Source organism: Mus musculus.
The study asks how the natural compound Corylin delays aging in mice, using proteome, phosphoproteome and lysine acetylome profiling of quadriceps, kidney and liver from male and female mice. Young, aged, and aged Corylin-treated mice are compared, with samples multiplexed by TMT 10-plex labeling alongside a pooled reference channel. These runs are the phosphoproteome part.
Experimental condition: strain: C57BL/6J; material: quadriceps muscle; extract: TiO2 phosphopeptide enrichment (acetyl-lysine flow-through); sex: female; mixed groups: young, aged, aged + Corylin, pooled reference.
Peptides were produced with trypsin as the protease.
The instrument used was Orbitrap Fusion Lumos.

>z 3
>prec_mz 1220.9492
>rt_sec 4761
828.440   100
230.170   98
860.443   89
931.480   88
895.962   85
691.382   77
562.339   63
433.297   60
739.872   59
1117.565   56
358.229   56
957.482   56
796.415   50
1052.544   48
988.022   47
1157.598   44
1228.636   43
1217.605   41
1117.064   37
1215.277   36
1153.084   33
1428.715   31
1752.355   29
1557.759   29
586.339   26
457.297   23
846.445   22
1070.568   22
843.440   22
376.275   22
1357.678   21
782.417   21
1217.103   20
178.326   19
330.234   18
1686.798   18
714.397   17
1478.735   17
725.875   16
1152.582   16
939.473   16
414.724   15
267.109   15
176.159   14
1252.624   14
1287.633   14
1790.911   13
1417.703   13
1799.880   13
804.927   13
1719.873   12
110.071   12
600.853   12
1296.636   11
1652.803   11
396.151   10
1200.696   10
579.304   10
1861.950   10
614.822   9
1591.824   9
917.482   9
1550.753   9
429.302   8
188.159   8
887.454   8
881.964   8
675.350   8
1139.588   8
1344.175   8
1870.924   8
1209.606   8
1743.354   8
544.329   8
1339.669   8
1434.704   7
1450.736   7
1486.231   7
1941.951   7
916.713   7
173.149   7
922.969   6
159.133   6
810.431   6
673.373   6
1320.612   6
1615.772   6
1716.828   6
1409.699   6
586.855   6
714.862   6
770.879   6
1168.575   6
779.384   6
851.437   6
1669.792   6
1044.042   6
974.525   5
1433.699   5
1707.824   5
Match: [TMT6plex]-QVEQEK[TMT6plex]C[Methylthio]ELQAALEEAEASLEHEEGK[TMT6plex]
P(correct): 0.50
Could also be: [TMT6plex]-QVEQEK[TMT6plex]C[Methylthio]EIQAALEEAEASLEHEEGK[TMT6plex] (0.50)
Leucine and isoleucine cannot be told apart here.
Neutral mass: 3659.826 Da
Explained peaks for the leading candidate: 110.071 H immonium, 230.170 tag ion, 267.109 internal-EH, 330.234 a1, 358.229 b1, 376.275 y1, 396.151 internal-EHE, 414.724 y5^2, 429.302 a2, 433.297 y2, 457.297 b2, 544.329 y3-18, 562.339 y3, 579.304 y8^2, 586.339 b3, 600.853 b6^2, 614.822 y9^2, 673.373 y4-18, 675.350 b7^2, 691.382 y4, 714.397 b4, 714.862 y11^2, 739.872 b8^2, 779.384 y12^2, 796.415 b9^2, 810.431 y5-18, 828.440 y5, 843.440 b5, 851.437 b10-18^2, 860.443 b10^2, 887.454 b11-17^2, 895.962 b11^2, 922.969 b12-17^2, 931.480 b12^2, 939.473 y6-18, 957.482 y6, 988.022 b13^2, 1052.544 b14^2, 1070.568 y7, 1117.064 b15^2, 1117.565 b15^2 M+1, 1139.588 y8-18, 1152.582 b16^2, 1153.084 b16^2 M+1, 1157.598 y8, 1200.696 b6, 1215.277 prec-17^3, 1217.103 b17^2, 1217.605 b17^2 M+1, 1228.636 y9, 1252.624 b18^2, 1287.633 b19-17^2, 1339.669 y10-18, 1344.175 b20-17^2, 1357.678 y10, 1409.699 y21^2, 1428.715 y11, 1450.736 a8, 1478.735 b8, 1557.759 y12, 1591.824 b9, 1686.798 y13, 1719.873 b10, 1790.911 b11, 1799.880 y14, 1861.950 b12, 1870.924 y15, 1941.951 y16